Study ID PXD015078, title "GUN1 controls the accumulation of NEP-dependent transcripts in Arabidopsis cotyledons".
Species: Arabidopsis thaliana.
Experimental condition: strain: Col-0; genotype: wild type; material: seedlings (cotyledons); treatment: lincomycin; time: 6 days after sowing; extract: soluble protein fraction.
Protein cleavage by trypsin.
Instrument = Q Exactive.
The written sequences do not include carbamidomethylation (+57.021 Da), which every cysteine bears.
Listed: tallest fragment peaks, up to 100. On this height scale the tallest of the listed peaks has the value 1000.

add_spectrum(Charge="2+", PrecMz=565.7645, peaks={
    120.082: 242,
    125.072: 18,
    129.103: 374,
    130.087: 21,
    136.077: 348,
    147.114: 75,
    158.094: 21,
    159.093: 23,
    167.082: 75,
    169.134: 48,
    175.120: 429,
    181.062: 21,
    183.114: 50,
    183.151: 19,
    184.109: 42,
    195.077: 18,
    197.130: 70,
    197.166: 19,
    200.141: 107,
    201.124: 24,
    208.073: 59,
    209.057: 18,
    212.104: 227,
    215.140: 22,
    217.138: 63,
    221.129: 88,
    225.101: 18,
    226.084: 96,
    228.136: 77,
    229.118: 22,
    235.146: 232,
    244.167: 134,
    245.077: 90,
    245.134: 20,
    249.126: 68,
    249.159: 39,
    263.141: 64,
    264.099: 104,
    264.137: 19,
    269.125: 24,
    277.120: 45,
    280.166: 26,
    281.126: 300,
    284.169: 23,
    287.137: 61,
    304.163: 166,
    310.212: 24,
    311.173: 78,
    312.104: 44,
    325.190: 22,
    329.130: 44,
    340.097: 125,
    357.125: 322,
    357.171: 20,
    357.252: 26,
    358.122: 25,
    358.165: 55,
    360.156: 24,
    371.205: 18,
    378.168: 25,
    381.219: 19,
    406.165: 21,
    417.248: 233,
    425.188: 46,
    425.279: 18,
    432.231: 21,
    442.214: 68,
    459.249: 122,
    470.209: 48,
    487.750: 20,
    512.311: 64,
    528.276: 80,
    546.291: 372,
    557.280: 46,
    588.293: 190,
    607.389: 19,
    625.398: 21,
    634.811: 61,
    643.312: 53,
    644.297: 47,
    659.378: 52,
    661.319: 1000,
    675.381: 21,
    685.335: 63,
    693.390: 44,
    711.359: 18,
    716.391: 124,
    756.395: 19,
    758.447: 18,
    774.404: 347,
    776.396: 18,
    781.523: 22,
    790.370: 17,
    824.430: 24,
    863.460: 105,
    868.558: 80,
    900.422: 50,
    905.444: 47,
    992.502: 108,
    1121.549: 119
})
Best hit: (pyro)-QNMLDEIER
Certainty: almost certain
Modified residues: cyclisation to pyroglutamate on the N-terminus
Chemical formula: C46H75N13O18S
Theoretical neutral mass: 1129.5074 Da
Intensity explained: 44%
Bonds covered: 7 of 8
Order taken from the database: Q1-N2
Interpreted peaks: y1 (175.120), y2 (304.163), y3 (417.248), y4 (546.291), y5 (661.319), y6 (774.404), y7 (905.444), b2 (226.084), b3 (357.125), b4 (470.209), y1-NH3 (158.094), y2-NH3 (287.137), y4-H2O (528.276), y5-H2O (643.312), y5-NH3 (644.297), y6-H2O (756.395), b2-H2O (208.073), b2-NH3 (209.057), b3-NH3 (340.097), a3 (329.130), a4 (442.214), int LD-CO (201.124), int ML-CO (217.138), int LD (229.118), int DE (245.077), int ML (245.134), int LDE (358.165)